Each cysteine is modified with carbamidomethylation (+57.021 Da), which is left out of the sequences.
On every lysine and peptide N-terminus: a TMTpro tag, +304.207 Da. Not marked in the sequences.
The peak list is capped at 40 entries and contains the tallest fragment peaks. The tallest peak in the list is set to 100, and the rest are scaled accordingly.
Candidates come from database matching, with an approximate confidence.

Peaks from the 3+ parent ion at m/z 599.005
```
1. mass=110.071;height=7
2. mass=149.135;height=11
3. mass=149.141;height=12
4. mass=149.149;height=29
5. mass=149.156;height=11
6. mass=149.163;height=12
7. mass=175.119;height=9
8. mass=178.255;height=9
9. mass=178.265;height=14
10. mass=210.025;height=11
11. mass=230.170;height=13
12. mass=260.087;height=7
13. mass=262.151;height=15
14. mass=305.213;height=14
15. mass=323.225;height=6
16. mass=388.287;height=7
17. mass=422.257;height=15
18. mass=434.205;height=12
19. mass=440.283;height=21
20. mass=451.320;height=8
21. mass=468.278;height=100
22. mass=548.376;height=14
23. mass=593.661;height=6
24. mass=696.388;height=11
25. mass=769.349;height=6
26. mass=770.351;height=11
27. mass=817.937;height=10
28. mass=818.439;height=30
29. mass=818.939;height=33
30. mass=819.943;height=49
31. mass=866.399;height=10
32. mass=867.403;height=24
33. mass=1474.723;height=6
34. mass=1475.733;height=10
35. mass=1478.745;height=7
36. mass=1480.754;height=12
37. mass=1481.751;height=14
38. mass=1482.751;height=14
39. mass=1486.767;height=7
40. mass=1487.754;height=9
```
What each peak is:
451.320: y1
548.376: y2
468.278: b1
696.388: b3
440.283: a1
110.071: immonium H
305.213: cleaved tag
Top candidate: YVEHEERPK
Match confidence: firm, 99%
Modifications: only the fixed ones
Monoisotopic mass: 1793.9921 Da
Share of listed intensity explained: 28%
Cleavages seen: 4 of 8
Organism: Mus musculus
Residues whose order the peaks leave open: V2-E3, H4-R7

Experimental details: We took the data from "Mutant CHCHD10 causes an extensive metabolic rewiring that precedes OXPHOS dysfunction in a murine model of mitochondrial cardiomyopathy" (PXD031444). Biological source: Mus musculus. Conditions of this sample: material: heart. Proteolysis: trypsin. Data were collected with HCD fragmentation on Orbitrap Fusion Lumos.